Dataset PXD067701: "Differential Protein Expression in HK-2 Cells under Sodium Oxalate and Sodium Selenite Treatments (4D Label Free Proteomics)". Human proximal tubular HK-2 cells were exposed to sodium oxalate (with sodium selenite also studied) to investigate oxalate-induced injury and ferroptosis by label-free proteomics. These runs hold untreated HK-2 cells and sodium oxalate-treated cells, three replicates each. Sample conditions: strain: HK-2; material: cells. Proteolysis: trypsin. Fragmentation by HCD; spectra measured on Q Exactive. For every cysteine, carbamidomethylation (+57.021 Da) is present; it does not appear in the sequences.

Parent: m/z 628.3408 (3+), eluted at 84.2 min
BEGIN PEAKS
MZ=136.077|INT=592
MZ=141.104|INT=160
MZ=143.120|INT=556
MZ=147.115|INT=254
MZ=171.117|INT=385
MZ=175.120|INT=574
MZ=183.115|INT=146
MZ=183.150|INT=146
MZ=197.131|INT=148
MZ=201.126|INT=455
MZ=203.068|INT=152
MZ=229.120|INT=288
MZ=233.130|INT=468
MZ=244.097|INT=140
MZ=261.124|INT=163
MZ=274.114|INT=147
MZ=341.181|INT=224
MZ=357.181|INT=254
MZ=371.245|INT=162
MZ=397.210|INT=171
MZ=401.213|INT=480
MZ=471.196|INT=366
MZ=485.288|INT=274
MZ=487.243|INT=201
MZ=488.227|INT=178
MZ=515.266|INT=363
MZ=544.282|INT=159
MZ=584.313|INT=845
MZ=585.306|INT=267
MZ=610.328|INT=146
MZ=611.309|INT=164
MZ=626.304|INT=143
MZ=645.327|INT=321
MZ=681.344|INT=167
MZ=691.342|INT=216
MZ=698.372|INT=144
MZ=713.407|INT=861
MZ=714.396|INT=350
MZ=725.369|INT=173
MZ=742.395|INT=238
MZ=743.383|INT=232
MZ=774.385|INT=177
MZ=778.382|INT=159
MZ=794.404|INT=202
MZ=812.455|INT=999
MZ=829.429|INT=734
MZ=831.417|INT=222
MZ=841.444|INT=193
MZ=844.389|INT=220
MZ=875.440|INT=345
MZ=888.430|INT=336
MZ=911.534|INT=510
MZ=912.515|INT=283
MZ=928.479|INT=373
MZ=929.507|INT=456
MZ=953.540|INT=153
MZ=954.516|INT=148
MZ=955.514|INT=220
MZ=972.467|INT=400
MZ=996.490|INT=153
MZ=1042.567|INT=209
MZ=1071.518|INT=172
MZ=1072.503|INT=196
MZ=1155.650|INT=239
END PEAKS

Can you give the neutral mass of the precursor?
Neutral mass = 3 × (m/z − 1.00728) = 1882.001 Da.

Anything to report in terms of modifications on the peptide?
No, none.

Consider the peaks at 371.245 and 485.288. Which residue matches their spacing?
A difference of 114.043 is observed; it matches asparagine (N), residue mass 114.043.

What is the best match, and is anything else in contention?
{"DFHALPYQVVEVNPVR": 0.99}

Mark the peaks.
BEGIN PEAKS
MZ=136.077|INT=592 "Y immonium"
MZ=141.104|INT=160 "unknown"
MZ=143.120|INT=556 "unknown"
MZ=147.115|INT=254 "unknown"
MZ=171.117|INT=385 "unknown"
MZ=175.120|INT=574 "y1"
MZ=183.115|INT=146 "unknown"
MZ=183.150|INT=146 "unknown"
MZ=197.131|INT=148 "unknown"
MZ=201.126|INT=455 "unknown"
MZ=203.068|INT=152 "unknown"
MZ=229.120|INT=288 "unknown"
MZ=233.130|INT=468 "unknown"
MZ=244.097|INT=140 "unknown"
MZ=261.124|INT=163 "unknown"
MZ=274.114|INT=147 "unknown"
MZ=341.181|INT=224 "unknown"
MZ=357.181|INT=254 "unknown"
MZ=371.245|INT=162 "y3"
MZ=397.210|INT=171 "unknown"
MZ=401.213|INT=480 "unknown"
MZ=471.196|INT=366 "b4"
MZ=485.288|INT=274 "y4"
MZ=487.243|INT=201 "unknown"
MZ=488.227|INT=178 "unknown"
MZ=515.266|INT=363 "unknown"
MZ=544.282|INT=159 "unknown"
MZ=584.313|INT=845 "unknown"
MZ=585.306|INT=267 "unknown"
MZ=610.328|INT=146 "unknown"
MZ=611.309|INT=164 "unknown"
MZ=626.304|INT=143 "unknown"
MZ=645.327|INT=321 "unknown"
MZ=681.344|INT=167 "b6"
MZ=691.342|INT=216 "b12-NH3++"
MZ=698.372|INT=144 "y12-NH3++"
MZ=713.407|INT=861 "y6"
MZ=714.396|INT=350 "unknown"
MZ=725.369|INT=173 "unknown"
MZ=742.395|INT=238 "unknown"
MZ=743.383|INT=232 "unknown"
MZ=774.385|INT=177 "unknown"
MZ=778.382|INT=159 "unknown"
MZ=794.404|INT=202 "unknown"
MZ=812.455|INT=999 "y7"
MZ=829.429|INT=734 "unknown"
MZ=831.417|INT=222 "unknown"
MZ=841.444|INT=193 "unknown"
MZ=844.389|INT=220 "b7"
MZ=875.440|INT=345 "unknown"
MZ=888.430|INT=336 "unknown"
MZ=911.534|INT=510 "y8"
MZ=912.515|INT=283 "unknown"
MZ=928.479|INT=373 "unknown"
MZ=929.507|INT=456 "unknown"
MZ=953.540|INT=153 "unknown"
MZ=954.516|INT=148 "unknown"
MZ=955.514|INT=220 "unknown"
MZ=972.467|INT=400 "b8"
MZ=996.490|INT=153 "unknown"
MZ=1042.567|INT=209 "unknown"
MZ=1071.518|INT=172 "b9"
MZ=1072.503|INT=196 "unknown"
MZ=1155.650|INT=239 "unknown"
END PEAKS

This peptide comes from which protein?
Prostaglandin E synthase 2 (PTGES2, Q9H7Z7), residues 121 to 136.

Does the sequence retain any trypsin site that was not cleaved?
Zero.